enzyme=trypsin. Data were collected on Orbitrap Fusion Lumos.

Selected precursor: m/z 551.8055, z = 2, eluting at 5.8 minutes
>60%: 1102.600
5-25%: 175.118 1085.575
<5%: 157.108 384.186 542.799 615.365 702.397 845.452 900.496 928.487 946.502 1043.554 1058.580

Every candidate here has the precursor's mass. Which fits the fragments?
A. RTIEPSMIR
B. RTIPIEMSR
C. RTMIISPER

C (RTMIISPER). Matches (b and y ions) = 4 for A, 4 for B and 6 for C.

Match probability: 0.99
Explained peaks: 1102.600 [precursor] | 175.118 [y1] | 928.487 [b8] | 946.502 [y8] | 702.397 [b6] | 542.799 [precursor-H2O^2] | 900.496 [a8] | 384.186 [y3-NH3] | 845.452 [y7] | 615.365 [b5] | 157.108 [y1-H2O]